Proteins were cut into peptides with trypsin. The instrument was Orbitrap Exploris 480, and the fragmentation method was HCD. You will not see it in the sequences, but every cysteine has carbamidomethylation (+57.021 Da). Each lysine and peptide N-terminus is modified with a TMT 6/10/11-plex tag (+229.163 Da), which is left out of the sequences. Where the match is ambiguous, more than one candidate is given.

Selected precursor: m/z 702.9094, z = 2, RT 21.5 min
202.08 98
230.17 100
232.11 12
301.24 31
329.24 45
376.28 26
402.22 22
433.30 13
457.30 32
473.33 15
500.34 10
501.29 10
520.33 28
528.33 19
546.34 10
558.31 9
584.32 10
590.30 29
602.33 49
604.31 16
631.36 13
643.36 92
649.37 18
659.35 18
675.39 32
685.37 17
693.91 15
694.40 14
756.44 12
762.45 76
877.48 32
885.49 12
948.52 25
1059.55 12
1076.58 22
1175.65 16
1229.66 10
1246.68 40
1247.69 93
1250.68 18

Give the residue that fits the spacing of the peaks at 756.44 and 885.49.
The distance between the peaks is 129.05, which fits the residue mass of glutamate (E), 129.04.

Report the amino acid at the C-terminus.
The residue is lysine (K).

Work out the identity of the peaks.
cleaved tag = 230.17 | a1 = 301.24 | b1 = 329.24 | y1 = 376.28 | y2 = 433.30 | b2 = 457.30 | a3 = 500.34 | y3 = 520.33 | b3 = 528.33 | y4-18 = 631.36 | b4 = 643.36 | y4 = 649.37 | precursor-18(2+) = 693.91 | precursor-17(2+) = 694.40 | b5 = 756.44 | y5 = 762.45 | y6 = 877.48 | b6 = 885.49 | y7 = 948.52 | y8-17 = 1059.55 | y8 = 1076.58

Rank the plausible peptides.
VQAN(+0.98)IESGK (secure, 99%)